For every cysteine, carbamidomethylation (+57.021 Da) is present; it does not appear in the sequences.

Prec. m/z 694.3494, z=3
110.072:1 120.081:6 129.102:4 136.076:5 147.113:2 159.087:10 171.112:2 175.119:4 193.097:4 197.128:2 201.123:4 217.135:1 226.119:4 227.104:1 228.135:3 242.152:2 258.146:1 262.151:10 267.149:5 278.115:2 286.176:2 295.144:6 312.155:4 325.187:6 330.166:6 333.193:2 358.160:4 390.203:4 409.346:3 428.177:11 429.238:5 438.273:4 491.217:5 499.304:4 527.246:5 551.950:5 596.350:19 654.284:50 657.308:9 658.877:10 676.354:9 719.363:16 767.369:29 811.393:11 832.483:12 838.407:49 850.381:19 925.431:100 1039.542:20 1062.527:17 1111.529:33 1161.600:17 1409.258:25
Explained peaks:
  175.119 y1 +R
  262.151 y2 +S
  491.217 y4 +ND
  654.284 y5 +Y
  767.369 y6 +L
  838.407 y7 +A
  925.431 y8 +S
  1111.529 y10 +SV
  201.123 b2 +IS
  330.166 b3 +E
  811.393 y15-NH3²⁺
  312.155 b3-H2O
  258.146 internal ASV
  278.115 internal YN
  358.160 internal DEL
  429.238 internal SEIV
  136.076 imm. Y
Match: ISEIVDELASVSALYNDSR
Probability correct: 99%
Other possibilities: none close
Modified residues: none
Monoisotopic mass: 2080.0324 Da
Precursor mass error: -2.9 ppm
Bond coverage: 10 of 18
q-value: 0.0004
Precursor neutral mass: 2080.026 Da
Residues the ladder does not order: I1-S2, I4-A9, S10-V11, N16-D17

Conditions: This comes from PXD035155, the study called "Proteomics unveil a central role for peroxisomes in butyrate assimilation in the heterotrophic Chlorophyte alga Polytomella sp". The sample was prepared from Polytomella sp. SAG 198.80. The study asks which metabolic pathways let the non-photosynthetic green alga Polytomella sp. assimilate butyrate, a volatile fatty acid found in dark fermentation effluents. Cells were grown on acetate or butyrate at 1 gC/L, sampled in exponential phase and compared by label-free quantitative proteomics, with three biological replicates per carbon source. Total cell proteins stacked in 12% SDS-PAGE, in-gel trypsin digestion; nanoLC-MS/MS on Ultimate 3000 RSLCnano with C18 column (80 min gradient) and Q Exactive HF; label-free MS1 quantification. Conditions of this sample: strain: SAG 198.80; material: cells; medium: HBP medium with butyrate (1 gC/L); time: exponential growth phase. The peptides come from proteins digested with trypsin. Acquired on Q Exactive HF.